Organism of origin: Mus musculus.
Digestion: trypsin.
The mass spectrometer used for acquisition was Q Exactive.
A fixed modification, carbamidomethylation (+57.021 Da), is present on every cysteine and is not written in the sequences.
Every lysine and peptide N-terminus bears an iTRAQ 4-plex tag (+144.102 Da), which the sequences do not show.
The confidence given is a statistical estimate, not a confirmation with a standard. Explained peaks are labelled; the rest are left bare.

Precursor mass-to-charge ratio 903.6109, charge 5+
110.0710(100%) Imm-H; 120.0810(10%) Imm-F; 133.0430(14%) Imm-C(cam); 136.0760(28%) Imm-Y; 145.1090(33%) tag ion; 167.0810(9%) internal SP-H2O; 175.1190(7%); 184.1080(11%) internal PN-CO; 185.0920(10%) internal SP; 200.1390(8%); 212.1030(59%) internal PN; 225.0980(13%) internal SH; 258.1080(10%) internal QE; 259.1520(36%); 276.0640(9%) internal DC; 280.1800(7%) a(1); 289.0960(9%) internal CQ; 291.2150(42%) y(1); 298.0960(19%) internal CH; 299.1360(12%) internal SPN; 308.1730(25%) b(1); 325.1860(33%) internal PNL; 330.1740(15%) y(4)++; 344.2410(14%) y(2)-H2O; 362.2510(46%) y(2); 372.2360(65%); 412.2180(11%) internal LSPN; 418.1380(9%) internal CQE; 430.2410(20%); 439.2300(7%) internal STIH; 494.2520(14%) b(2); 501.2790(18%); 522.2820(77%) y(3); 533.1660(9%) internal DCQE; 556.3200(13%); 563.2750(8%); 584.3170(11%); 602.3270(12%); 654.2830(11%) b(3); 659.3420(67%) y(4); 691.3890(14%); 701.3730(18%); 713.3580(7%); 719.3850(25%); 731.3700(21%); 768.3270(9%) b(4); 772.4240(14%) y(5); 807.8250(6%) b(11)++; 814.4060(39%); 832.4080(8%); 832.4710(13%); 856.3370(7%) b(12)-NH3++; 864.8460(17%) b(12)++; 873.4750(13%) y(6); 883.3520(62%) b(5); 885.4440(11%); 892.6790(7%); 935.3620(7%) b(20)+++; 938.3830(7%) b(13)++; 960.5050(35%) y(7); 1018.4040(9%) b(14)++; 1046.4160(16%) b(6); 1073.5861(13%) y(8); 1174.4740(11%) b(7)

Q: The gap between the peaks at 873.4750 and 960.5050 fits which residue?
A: The gap amounts to 87.0300; the matching residue is serine (S) at residue mass 87.0320.

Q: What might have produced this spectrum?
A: YWCNDYQSHSENFCHVDCQELLSPNLISTIHCAK - firm

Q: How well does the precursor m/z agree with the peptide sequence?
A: -1.0 ppm, based on a calculated m/z of 903.6118.